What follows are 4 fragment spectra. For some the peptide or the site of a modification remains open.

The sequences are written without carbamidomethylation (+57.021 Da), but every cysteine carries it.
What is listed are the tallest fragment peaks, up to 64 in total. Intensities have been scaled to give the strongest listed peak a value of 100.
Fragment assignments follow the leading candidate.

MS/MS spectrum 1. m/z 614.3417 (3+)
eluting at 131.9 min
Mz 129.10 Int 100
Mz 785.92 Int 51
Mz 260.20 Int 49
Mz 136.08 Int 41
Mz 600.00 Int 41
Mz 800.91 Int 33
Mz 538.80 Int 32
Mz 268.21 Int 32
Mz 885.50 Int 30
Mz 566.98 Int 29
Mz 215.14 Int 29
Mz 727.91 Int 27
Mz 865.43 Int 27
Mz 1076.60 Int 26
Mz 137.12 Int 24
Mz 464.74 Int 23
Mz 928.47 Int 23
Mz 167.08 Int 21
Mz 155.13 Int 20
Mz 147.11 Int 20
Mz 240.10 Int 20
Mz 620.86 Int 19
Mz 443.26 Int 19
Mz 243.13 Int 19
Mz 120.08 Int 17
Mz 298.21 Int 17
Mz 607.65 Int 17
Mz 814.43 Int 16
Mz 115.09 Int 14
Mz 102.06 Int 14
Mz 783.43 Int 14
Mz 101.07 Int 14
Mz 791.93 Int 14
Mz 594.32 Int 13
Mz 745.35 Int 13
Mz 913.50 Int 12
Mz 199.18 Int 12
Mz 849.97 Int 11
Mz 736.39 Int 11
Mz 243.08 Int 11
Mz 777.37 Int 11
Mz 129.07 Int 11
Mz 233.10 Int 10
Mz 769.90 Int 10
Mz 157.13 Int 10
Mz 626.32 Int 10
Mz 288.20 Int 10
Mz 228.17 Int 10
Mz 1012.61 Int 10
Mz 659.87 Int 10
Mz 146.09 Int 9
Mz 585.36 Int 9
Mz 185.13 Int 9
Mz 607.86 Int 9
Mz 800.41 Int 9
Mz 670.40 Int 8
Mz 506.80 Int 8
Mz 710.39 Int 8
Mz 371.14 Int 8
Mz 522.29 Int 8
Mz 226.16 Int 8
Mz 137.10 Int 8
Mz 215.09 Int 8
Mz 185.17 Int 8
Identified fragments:
y1	147.11
y2	260.20
y8	885.50
y8++	443.26
y15++	785.92
y16++	849.97
y16+++	566.98
y1-H2O	129.10
a1	115.09
imm(E)	102.06
Proposed sequence: [+43.0058]-VKGDVDVSLPKVEGDLK
Confidence: 90%
Alternative assignments: n/a
Theoretical neutral mass: 1839.9942 Da
Precursor mass error: +4.9 ppm
Measured neutral mass: 1840.003 Da

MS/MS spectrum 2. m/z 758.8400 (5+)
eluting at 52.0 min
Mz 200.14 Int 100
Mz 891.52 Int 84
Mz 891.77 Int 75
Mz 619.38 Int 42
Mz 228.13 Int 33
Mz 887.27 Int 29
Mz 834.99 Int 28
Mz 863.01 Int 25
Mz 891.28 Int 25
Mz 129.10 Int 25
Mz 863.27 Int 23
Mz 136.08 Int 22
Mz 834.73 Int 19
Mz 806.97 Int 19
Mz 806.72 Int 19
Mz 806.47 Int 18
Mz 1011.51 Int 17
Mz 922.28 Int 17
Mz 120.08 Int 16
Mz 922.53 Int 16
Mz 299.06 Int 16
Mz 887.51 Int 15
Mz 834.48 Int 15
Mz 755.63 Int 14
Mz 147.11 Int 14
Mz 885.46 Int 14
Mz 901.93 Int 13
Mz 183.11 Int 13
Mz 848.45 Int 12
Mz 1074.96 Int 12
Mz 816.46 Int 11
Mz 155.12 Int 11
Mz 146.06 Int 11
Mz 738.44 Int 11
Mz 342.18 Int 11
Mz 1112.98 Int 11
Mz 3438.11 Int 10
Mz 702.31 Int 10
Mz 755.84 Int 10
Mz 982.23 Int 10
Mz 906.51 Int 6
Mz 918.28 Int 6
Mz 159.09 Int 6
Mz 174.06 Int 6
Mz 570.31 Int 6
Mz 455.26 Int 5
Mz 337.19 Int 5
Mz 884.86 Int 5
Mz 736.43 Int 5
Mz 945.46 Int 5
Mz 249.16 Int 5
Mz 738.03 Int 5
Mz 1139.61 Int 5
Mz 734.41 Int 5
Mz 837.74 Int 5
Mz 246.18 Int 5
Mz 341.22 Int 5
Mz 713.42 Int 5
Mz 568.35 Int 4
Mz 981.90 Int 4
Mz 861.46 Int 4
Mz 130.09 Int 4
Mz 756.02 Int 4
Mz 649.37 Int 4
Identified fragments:
y1	147.11
y2	246.18
y5	619.38
y6	734.41
y7	848.45
y8	1011.51
y9	1139.61
y9++	570.31
y13++	816.46
y26+++	1074.96
y29^5	713.42
b2	228.13
b3	342.18
b4	455.26
b5	568.35
y1-H2O	129.10
y1-NH3	130.09
a2	200.14
INL internal	341.22
imm(F)	120.08
imm(Y)	136.08
Proposed sequence: NINLIVQKRPEILKQ[+0.9840]EIKVFFVKYNDPIYVK
Confidence: 40%
Alternative assignments: NINLIVQ[+0.9840]KRPEILKQEIKVFFVKYNDPIYVK (35%); NINLIVQKRPEILKQEIKVFFVKYNDPIYVK with an M+1 precursor (15%)
Measured neutral mass: 3789.164 Da

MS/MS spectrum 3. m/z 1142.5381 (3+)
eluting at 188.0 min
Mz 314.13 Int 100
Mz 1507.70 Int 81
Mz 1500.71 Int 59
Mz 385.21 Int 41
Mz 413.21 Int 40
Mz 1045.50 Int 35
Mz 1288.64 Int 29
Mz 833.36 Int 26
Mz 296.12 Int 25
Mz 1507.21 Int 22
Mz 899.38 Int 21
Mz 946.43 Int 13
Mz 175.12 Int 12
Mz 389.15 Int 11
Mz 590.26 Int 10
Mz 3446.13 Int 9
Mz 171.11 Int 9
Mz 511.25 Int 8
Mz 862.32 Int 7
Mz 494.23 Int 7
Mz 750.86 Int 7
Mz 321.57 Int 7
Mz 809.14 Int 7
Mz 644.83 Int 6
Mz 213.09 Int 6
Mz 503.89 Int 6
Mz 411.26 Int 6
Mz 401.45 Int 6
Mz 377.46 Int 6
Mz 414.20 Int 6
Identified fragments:
y1	175.12
y5	590.26
y7	833.36
y8	946.43
y9	1045.50
y11	1288.64
y11++	644.83
y13	1500.71
y13++	750.86
y26++	1507.21
b3	314.13
b4	413.21
b3-H2O	296.12
a2	171.11
a4	385.21
PD internal	213.09
LCD internal	389.15
Proposed sequence: PTDVPDQGLLCDLLWSDPDKDVLGWGENDR
Confidence: 90%
Alternative assignments: n/a
Theoretical neutral mass: 3424.5881 Da
Precursor mass error: +1.3 ppm
Measured neutral mass: 3424.592 Da

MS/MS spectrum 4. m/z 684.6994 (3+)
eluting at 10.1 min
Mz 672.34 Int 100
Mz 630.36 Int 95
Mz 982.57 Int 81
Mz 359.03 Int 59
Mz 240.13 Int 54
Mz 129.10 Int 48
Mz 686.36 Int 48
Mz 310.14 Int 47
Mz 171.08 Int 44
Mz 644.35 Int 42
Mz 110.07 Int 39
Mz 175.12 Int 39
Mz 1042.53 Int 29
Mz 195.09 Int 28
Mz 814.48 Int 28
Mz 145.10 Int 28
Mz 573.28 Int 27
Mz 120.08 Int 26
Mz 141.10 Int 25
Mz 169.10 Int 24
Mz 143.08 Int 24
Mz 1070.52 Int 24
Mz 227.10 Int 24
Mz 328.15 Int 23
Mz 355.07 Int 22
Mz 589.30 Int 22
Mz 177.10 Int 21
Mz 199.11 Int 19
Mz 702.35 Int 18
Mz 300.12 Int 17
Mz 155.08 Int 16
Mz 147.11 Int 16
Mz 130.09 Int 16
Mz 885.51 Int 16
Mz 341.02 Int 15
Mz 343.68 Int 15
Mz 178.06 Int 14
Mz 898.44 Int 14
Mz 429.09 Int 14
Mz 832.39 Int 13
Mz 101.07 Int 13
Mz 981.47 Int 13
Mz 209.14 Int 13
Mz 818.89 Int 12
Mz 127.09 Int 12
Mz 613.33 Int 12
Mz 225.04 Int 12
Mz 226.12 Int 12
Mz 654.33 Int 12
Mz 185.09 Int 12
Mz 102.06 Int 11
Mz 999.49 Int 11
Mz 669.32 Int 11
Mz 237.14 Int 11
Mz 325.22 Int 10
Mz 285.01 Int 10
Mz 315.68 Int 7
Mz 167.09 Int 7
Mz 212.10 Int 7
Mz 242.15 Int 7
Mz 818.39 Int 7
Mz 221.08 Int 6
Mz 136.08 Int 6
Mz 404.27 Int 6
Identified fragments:
y1	175.12
y3	404.27
y5	630.36
y5++	315.68
y7	814.48
y8	885.51
y9	982.57
b5	573.28
b6	672.34
b8	898.44
b9	999.49
b10	1070.52
y5-NH3	613.33
b6-H2O	654.33
b9-H2O	981.47
a6	644.35
a10	1042.53
APA internal	240.13
PET-H2O internal	310.14
PET internal	328.15
imm(E)	102.06
Proposed sequence: RNTNSVPETAPAAIPETKR
Confidence: 99%
Alternative assignments: n/a
Theoretical neutral mass: 2051.0760 Da
Precursor mass error: +0.2 ppm
Measured neutral mass: 2051.076 Da

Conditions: The sample was taken from Homo sapiens. Protease: trypsin. The method of fragmentation was HCD.